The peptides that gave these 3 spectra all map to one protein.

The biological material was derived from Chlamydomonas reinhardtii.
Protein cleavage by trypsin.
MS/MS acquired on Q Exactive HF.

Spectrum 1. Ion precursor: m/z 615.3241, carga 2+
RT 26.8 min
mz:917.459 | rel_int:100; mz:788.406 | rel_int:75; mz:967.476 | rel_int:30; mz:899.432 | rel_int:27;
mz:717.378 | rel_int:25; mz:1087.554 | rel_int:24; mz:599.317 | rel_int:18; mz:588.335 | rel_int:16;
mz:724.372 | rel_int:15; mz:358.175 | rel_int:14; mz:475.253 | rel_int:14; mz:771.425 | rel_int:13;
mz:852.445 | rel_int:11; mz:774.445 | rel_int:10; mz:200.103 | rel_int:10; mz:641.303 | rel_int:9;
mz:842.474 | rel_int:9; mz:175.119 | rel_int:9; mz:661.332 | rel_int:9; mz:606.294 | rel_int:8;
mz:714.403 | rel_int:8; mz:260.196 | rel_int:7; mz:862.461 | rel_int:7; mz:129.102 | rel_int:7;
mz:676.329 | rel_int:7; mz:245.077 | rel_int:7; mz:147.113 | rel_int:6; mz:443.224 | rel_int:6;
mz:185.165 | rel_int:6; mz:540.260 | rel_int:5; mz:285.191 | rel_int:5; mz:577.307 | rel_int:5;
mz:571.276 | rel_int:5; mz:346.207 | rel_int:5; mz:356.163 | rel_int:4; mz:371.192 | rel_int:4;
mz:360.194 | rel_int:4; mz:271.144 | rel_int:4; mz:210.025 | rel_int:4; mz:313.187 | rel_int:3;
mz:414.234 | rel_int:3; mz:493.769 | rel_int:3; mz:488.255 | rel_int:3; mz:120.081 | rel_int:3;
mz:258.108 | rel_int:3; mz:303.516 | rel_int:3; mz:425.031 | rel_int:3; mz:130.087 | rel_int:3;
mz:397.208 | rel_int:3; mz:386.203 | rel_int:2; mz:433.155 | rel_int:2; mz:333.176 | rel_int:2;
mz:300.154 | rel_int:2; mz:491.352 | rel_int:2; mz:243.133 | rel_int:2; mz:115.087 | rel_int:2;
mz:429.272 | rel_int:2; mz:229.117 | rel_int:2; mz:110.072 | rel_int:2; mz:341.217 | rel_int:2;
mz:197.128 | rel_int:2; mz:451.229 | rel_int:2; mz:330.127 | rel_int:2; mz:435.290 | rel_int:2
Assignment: AAGLEAELEQAK, near certain
Ion assignments: y8 917.459, y7 788.406, y6 717.378, y10 1087.554, y5 588.335, y4 475.253, b3 200.103, y1-H2O 129.102, y1 147.113, a4 285.191, y3 346.207, LEQ internal 371.192, b4 313.187, EQ internal 258.108, y1-NH3 130.087, GLE internal 300.154, LE internal 243.133, a2 115.087, EAE internal 330.127

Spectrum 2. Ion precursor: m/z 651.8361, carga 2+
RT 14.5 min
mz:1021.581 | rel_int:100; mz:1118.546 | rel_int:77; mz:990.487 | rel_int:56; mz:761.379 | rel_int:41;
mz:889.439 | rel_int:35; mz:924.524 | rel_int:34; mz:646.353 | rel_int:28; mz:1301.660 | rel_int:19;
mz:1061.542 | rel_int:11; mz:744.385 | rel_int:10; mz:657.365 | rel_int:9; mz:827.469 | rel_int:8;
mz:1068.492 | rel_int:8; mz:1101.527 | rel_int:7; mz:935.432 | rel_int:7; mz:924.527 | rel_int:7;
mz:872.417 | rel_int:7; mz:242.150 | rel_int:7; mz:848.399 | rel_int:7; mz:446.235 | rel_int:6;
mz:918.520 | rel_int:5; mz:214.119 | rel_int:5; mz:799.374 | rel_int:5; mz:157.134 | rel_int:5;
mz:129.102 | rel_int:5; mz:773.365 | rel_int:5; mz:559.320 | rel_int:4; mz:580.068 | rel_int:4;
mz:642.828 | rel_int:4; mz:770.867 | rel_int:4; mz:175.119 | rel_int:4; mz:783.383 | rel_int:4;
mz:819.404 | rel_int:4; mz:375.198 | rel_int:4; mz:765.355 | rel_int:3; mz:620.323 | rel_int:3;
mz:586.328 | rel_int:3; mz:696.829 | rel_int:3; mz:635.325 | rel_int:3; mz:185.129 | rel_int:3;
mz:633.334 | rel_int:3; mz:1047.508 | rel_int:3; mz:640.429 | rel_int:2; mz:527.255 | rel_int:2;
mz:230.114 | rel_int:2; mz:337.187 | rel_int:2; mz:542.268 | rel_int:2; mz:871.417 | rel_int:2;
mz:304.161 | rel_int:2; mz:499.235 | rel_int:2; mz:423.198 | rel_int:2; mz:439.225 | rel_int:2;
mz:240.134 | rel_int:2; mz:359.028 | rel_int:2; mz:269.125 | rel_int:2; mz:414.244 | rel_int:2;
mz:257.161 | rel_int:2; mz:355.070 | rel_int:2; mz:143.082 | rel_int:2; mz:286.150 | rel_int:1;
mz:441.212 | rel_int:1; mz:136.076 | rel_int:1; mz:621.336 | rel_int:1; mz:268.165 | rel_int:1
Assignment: ALGATQDSLAAER, near certain
Ion assignments: y11 1118.546, y9 990.487, y7 761.379, y8 889.439, y6 646.353, y11-NH3 1101.527, y8-NH3 872.417, b3 242.150, y4 446.235, a2 157.134, y5 559.320, parent-H2O^2+ 642.828, y1 175.119, y3 375.198, b2 185.129, TQ internal 230.114, y2 304.161, AA internal 143.082, y2-H2O 286.150

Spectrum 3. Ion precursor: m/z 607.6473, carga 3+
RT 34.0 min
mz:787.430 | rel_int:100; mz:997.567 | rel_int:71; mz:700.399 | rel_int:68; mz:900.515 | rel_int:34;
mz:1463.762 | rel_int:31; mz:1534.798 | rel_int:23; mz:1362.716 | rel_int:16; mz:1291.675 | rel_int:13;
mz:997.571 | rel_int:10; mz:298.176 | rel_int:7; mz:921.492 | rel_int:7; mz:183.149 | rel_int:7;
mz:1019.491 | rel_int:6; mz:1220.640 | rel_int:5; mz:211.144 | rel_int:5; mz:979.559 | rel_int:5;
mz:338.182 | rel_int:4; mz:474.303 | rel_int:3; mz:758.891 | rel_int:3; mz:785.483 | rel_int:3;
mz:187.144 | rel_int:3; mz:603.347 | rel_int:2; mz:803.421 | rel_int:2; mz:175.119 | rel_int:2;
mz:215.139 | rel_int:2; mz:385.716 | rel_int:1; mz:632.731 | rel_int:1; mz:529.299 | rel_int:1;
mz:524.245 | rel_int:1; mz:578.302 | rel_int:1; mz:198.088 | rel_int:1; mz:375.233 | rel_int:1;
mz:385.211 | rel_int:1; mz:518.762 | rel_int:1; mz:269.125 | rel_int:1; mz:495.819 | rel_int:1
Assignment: AGSAATAAALDQLRGEYR, near certain
Ion assignments: y13 1463.762, y14 1534.798, y12 1362.716, y11 1291.675, y7 921.492, y8-NH3 1019.491, y10 1220.640, y2 338.182, y14-H2O^2+ 758.891, y15^2+ 803.421, y1 175.119, y4 524.245, b3-H2O 198.088, y8^2+ 518.762, b4-H2O 269.125
Likely interfering peptide: LTPLSPEVISR (2+), giving b2 215.139, y3 375.233, y4 474.303, y5 603.347, y6 700.399, y7 787.430, y8 900.515, y9 997.567

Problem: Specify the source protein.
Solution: Uncharacterized protein (CHLRE_06g278255v5, A0A2K3DPC8).

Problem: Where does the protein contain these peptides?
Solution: AAGLEAELEQAK (569-580), ALGATQDSLAAER (631-643), AGSAATAAALDQLRGEYR (644-661).

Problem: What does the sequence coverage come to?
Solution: 4% of the sequence (43 out of 1033 residues).